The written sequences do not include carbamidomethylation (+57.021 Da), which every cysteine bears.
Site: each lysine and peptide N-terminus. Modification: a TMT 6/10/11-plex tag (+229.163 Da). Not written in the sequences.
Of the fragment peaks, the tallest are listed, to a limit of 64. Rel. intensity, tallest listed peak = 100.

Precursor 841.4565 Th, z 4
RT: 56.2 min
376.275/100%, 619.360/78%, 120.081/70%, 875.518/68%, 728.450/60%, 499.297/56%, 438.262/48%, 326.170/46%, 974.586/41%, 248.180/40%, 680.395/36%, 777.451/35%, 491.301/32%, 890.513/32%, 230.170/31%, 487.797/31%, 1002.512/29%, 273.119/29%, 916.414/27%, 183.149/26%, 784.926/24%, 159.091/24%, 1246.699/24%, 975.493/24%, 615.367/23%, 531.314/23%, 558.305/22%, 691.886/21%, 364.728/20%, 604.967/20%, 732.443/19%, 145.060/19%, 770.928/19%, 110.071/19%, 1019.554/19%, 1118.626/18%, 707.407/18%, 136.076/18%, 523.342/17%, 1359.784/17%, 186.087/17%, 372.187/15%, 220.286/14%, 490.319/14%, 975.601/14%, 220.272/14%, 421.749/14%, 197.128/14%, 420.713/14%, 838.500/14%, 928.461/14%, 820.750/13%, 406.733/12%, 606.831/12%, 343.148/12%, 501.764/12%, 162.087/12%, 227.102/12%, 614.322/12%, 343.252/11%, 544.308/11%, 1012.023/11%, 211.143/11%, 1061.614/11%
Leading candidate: TGNLLFVSGQLPIDPATGSM(ox)VEGTIQDK
Estimated probability: 99%
Modifications: oxidation on M20 | Formula: C142[13C]8H246N34[15N]2O48S | Calculated monoisotopic mass: 3361.7845 Da | Error: +3.7 ppm | Cleavages seen: 13 of 27 | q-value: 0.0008 | Precursor neutral mass: 3361.797 Da
Peaks accounted for:
imm(F) 120.081
internal-SG 145.060
internal-LP-CO 183.149
internal-GQ 186.087
internal-LP 211.143
intact tag 230.170
internal-SGQ 273.119
internal-PID 326.170
internal-VSGQ 372.187
y1+ 376.275
y2+ 491.301
y7-NH3++ 501.764
b4+ 615.367
y3+ 619.360
b5+ 728.450
y4+ 732.443
b6+ 875.518
y6+ 890.513
b7+ 974.586
y17++ 1002.512
y7+ 1019.554
b8+ 1061.614
b10+ 1246.699
b11+ 1359.784

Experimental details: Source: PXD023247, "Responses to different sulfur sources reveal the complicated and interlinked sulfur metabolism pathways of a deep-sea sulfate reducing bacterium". Organism(s): Oceanidesulfovibrio marinus. Sample details: run type: fraction series; strain: CS1; material: cells. Cleaved with trypsin. Instrument used: Q Exactive Plus. Fragmentation used: HCD.